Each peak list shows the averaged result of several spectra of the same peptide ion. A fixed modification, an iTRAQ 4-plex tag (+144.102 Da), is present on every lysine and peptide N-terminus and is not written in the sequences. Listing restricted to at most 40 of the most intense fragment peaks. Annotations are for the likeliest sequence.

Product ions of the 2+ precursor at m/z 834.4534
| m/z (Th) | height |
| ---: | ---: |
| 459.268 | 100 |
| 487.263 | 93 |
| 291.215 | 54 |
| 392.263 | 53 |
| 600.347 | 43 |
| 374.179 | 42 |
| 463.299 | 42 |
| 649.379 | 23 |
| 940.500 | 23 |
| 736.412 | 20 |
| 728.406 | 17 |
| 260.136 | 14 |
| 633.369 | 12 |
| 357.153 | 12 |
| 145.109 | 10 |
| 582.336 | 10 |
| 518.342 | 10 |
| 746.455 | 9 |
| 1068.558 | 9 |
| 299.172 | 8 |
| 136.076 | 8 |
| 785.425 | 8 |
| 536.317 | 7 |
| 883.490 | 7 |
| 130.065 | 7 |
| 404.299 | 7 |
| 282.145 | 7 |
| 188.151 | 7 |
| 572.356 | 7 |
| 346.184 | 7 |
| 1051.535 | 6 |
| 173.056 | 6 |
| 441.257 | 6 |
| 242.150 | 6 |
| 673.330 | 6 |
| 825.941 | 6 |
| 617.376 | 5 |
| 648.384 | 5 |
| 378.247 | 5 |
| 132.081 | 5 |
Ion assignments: tag ion (145.109), internal IQ (242.150), b1 (260.136), y1 (291.215), internal IQG (299.172), a2 (346.184), b2-NH3 (357.153), b2 (374.179), y2 (392.263), a3 (459.268), y3 (463.299), b3 (487.263), a4 (572.356), b4-H2O (582.336), b4 (600.347), y4 (649.379), b5 (728.406), y5 (736.412), b6 (785.425), p-NH3(2+) (825.941), y7 (940.500), y8-NH3 (1051.535), y8 (1068.558)
Sequence: DNIIQGFSWATK, 99%
Formula: C71[13C]6H118N18[15N]2O21 | Explained intensity: 84% | Bonds covered: 11 of 11

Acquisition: Taxon: Plasmodium falciparum. Fragmentation type: HCD.